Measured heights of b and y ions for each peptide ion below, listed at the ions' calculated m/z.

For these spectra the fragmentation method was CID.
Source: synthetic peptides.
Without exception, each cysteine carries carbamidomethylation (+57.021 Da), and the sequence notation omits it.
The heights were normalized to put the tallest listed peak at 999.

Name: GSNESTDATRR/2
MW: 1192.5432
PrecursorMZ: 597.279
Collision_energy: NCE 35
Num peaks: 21
175.119 100 y1
259.104 20 b3
309.670 50 y5^2
331.220 40 y2
360.193 60 y6^2
388.146 90 b4
403.709 509 y7^2
432.268 30 y3
468.231 90 y8^2
475.178 40 b5
503.305 999 y4
525.252 150 y9^2
568.768 160 y10^2
576.226 230 b6
618.332 60 y5
691.253 200 b7
719.379 20 y6
762.290 20 b8
806.411 40 y7
863.338 10 b9
1019.439 270 b10

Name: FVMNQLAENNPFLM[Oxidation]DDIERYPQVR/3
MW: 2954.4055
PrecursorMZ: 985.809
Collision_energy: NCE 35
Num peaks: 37
409.735 10 y6^2
474.257 20 y7^2
492.228 30 b4
499.299 20 y4
530.799 20 y8^2
588.312 50 y9^2
620.286 50 b5
645.826 40 y10^2
662.362 20 y5
719.343 60 y11^2
733.370 70 b6
775.885 60 y12^2
804.407 50 b7
818.463 20 y6
849.419 50 y13^2
897.946 500 y14^2
933.450 80 b8
947.506 40 y7
954.967 340 y15^2
1011.989 400 y16^2
1047.493 30 b9
1060.590 20 y8
1076.510 539 y17^2
1112.029 999 y18^2
1147.533 20 b19^2
1161.536 60 b10
1168.571 589 y19^2
1175.617 20 y9
1229.064 20 b20^2
1232.600 140 y20^2
1277.591 10 b21^2
1289.621 260 y21^2
1290.644 110 y10
1341.620 10 b22^2
1355.142 160 y22^2
1391.154 10 b23^2
1405.657 20 b12

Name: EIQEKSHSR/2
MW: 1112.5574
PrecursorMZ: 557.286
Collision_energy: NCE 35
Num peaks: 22
175.119 282 y1
243.134 43 b2
243.625 22 y4^2
262.151 304 y2
314.669 43 b5^2
358.185 109 b6^2
371.193 152 b3
372.193 43 y6^2
399.210 282 y3
426.714 87 b7^2
436.223 217 y7^2
470.230 43 b8^2
486.242 999 y4
492.765 673 y8^2
500.235 413 b4
614.337 261 y5
628.330 43 b5
715.362 43 b6
743.379 326 y6
852.421 65 b7
871.438 456 y7
939.453 413 b8

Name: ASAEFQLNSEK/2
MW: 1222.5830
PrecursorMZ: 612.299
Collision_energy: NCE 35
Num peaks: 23
230.114 28 b3
276.155 97 y2
295.661 42 y5^2
359.156 264 b4
359.690 42 y6^2
363.187 291 y3
433.224 111 y7^2
477.230 583 y4
497.746 180 y8^2
506.225 166 b5
533.264 611 y9^2
576.780 347 y10^2
590.314 930 y5
634.283 194 b6
718.373 708 y6
747.367 222 b7
861.410 153 b8
865.441 999 y7
948.442 55 b9
994.484 347 y8
1065.521 208 y9
1077.485 111 b10
1152.553 69 y10

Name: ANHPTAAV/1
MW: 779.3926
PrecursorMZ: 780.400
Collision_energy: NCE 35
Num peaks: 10
260.160 10 y3
323.146 160 b3
361.208 10 y4
420.199 20 b4
458.261 480 y5
521.247 70 b5
592.284 360 b6
595.320 290 y6
663.321 999 b7
709.363 10 y7

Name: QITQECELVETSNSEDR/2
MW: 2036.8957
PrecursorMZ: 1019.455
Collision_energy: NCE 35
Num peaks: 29
290.146 10 y2
419.188 30 y3
506.221 60 y4
518.731 20 y9^2
600.299 40 b5
620.263 140 y5
707.295 330 y6
760.329 30 b6
808.343 529 y7
848.360 50 y14^2
889.372 70 b7
898.884 180 y15^2
937.386 999 y8
955.426 110 y16^2
1002.456 350 b8
1036.454 360 y9
1101.525 270 b9
1149.538 170 y10
1230.567 140 b10
1278.581 80 y11
1331.615 80 b11
1418.647 30 b12
1438.611 150 y12
1532.690 10 b13
1567.654 60 y13
1695.713 30 y14
1748.764 10 b15
1796.760 60 y15
1863.791 10 b16

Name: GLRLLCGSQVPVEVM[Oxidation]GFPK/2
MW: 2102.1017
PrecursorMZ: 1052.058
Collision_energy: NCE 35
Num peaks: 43
391.234 20 y3
448.255 60 y4
542.800 10 b10^2
553.382 30 b5
559.799 20 y10^2
595.291 90 y5
623.829 10 y11^2
640.861 30 b12^2
694.359 160 y6
695.855 30 y13^2
705.382 20 b13^2
713.413 50 b6
754.916 40 b14^2
770.434 40 b7
775.871 10 y14^2
823.402 90 y7
828.434 40 b15^2
832.413 30 y15^2
856.945 50 b16^2
857.466 70 b8
888.955 40 y16^2
922.470 60 y8
930.479 160 b17^2
967.005 70 y17^2
979.005 110 b18^2
985.525 230 b9
1019.523 999 y9
1023.547 250 y18^2
1084.593 979 b10
1118.591 70 y10
1181.646 70 b11
1246.650 50 y11
1280.714 160 b12
1333.682 20 y12
1390.703 60 y13
1409.757 400 b13
1508.825 290 b14
1550.734 40 y14
1655.861 140 b15
1663.818 10 y15
1712.882 80 b16
1776.902 10 y16
1859.951 470 b17

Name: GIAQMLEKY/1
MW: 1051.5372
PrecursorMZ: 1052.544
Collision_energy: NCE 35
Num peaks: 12
310.176 50 y2
370.208 50 b4
439.219 100 y3
501.249 270 b5
552.303 240 y4
614.333 430 b6
683.343 260 y5
743.376 999 b7
811.402 120 y6
871.471 549 b8
882.439 370 y7
995.523 10 y8

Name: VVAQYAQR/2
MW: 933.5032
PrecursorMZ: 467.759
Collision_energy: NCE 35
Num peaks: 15
175.119 40 y1
199.144 270 b2
270.181 60 b3
303.178 60 y2
368.690 160 y6^2
374.215 130 y3
398.240 60 b4
418.225 40 y7^2
537.278 240 y4
561.303 60 b5
632.340 40 b6
665.337 170 y5
736.374 999 y6
760.399 50 b7
835.442 30 y7

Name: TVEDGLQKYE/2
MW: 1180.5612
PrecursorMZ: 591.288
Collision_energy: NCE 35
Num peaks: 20
201.123 413 b2
311.124 723 y2
330.166 207 b3
369.195 344 y6^2
436.230 172 b8^2
439.219 999 y3
445.193 241 b4
491.230 517 y8^2
502.214 241 b5
517.761 655 b9^2
540.764 241 y9^2
567.277 792 y4
615.298 379 b6
680.361 207 y5
737.383 448 y6
743.357 448 b7
852.410 448 y7
871.452 861 b8
981.452 999 y8
1034.515 827 b9